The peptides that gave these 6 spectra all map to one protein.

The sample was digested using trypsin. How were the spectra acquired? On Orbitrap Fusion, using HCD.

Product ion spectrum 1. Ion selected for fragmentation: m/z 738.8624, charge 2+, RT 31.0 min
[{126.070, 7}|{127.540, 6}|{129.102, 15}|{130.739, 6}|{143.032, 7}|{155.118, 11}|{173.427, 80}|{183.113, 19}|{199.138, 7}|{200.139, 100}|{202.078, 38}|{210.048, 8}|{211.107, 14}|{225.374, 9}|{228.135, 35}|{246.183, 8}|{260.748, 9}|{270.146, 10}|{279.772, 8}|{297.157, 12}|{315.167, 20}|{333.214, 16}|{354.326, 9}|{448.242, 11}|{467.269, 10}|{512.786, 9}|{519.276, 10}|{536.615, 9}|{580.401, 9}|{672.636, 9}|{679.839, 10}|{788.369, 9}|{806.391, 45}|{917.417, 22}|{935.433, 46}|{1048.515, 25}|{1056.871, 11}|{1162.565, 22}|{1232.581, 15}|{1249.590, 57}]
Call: NLSNLEGTEADSVK
Assignment confidence: high
Annotation: 129.102 [y1-H2O], 200.139 [a2], 211.107 [b2-NH3], 228.135 [b2], 246.183 [y2], 297.157 [b3-H2O], 315.167 [b3], 333.214 [y3], 448.242 [y4], 519.276 [y5], 806.391 [y8], 917.417 [y9-H2O], 935.433 [y9], 1048.515 [y10], 1162.565 [y11], 1249.590 [y12]

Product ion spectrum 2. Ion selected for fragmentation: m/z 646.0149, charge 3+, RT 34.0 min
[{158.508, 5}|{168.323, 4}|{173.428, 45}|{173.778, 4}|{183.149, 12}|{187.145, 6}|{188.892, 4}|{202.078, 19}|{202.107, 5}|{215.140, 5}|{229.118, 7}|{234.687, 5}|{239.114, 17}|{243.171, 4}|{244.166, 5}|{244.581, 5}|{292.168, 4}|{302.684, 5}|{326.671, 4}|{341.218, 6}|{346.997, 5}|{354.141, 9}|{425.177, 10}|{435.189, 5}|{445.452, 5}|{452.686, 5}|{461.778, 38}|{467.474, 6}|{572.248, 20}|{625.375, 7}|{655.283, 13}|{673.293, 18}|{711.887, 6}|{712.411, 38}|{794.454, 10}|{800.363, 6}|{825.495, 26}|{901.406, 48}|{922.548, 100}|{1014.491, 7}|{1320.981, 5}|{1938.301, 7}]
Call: THDAFTIDIPISGRPAPK
Assignment confidence: high
Annotation: 187.145 [int(TI-CO)], 215.140 [int(TI)], 229.118 [int(ID)], 239.114 [b2], 244.166 [y2], 354.141 [b3], 425.177 [b4], 435.189 [int(DAFT)], 461.778 [y9++], 572.248 [b5], 625.375 [y6], 655.283 [b6-H2O], 673.293 [b6], 712.411 [y7], 825.495 [y8], 901.406 [b8], 922.548 [y9], 1014.491 [b9]

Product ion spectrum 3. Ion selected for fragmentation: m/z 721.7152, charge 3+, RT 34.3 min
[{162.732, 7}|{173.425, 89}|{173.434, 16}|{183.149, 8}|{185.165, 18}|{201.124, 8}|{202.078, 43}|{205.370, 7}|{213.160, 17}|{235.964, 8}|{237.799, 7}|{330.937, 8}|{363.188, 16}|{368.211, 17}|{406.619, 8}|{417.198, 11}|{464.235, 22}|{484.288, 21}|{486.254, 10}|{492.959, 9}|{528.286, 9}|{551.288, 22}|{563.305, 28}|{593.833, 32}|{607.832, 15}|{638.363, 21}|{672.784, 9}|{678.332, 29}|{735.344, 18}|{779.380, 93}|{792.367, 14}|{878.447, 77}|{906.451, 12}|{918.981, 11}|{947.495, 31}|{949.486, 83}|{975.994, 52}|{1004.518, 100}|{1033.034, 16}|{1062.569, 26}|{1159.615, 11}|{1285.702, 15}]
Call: VLDRPGPPDGPLAVTDVTSEK
Assignment confidence: high
Annotation: 185.165 [a2], 201.124 [int(VT)], 213.160 [b2], 363.188 [y3], 368.211 [b7++], 417.198 [int(TDVT)], 464.235 [y4], 484.288 [b4], 551.288 [b11++], 563.305 [y5], 607.832 [b12++], 638.363 [b6], 678.332 [y6], 779.380 [y7], 878.447 [y8], 947.495 [b9], 949.486 [y9], 975.994 [y19++], 1004.518 [b10], 1062.569 [y10], 1159.615 [y11], 1285.702 [b13]

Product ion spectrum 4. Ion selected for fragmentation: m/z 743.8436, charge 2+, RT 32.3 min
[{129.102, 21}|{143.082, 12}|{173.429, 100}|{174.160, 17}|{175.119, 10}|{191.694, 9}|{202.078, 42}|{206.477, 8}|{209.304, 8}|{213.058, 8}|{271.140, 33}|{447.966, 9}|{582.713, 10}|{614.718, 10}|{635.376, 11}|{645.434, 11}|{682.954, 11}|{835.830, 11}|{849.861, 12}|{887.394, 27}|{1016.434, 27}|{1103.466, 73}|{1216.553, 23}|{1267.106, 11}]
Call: AAQLSEGSEYEFR
Assignment confidence: high
Annotation: 143.082 [b2], 175.119 [y1], 271.140 [b3], 887.394 [y7], 1016.434 [y8], 1103.466 [y9], 1216.553 [y10]

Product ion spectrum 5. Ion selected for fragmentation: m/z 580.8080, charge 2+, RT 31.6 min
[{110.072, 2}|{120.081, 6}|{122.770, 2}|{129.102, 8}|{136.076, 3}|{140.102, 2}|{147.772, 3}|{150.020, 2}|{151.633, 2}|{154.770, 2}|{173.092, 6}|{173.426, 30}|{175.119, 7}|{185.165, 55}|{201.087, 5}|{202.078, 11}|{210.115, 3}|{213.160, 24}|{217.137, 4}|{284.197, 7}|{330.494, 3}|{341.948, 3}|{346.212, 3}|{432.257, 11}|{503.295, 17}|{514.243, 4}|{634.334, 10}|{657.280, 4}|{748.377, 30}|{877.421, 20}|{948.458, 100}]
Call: VIAENMAGLSR
Assignment confidence: high
Annotation: 173.092 [int(AE-CO)], 175.119 [y1], 185.165 [a2], 201.087 [int(AE)], 213.160 [b2], 284.197 [b3], 432.257 [y4], 503.295 [y5], 634.334 [y6], 748.377 [y7], 877.421 [y8], 948.458 [y9]

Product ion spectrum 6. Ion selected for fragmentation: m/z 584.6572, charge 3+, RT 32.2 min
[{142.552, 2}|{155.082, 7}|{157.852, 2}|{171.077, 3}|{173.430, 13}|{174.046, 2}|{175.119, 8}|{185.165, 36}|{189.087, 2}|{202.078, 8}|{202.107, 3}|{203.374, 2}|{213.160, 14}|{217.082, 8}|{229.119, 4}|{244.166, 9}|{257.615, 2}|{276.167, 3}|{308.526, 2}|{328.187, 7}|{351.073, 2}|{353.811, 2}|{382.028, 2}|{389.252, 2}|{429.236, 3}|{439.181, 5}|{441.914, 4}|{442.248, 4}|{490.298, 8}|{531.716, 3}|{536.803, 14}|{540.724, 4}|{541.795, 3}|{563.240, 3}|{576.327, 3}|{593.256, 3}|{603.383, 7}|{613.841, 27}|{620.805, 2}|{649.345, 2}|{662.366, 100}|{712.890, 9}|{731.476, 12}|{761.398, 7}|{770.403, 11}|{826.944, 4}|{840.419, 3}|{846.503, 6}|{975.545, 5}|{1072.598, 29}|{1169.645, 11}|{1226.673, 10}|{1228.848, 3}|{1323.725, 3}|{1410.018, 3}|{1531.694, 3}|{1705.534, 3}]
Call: VLDTPGPPEDKITITR
Assignment confidence: high
Annotation: 155.082 [int(PG)], 175.119 [y1], 185.165 [a2], 189.087 [int(DT-CO)], 213.160 [b2], 217.082 [int(DT)], 229.119 [int(LD)], 276.167 [y2], 328.187 [b3], 389.252 [y3], 429.236 [b4], 439.181 [int(PPED)], 490.298 [y4], 536.803 [y9++], 576.327 [y10-H2O++], 593.256 [int(PGPPED)], 603.383 [y5], 613.841 [y11++], 662.366 [y12++], 712.890 [y13++], 731.476 [y6], 761.398 [y14-H2O++], 770.403 [y14++], 826.944 [y15++], 846.503 [y7], 975.545 [y8], 1072.598 [y9], 1169.645 [y10], 1226.673 [y11], 1323.725 [y12]

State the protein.
Titin (LOC106582275, A0A1S3NZ45, Salmo salar).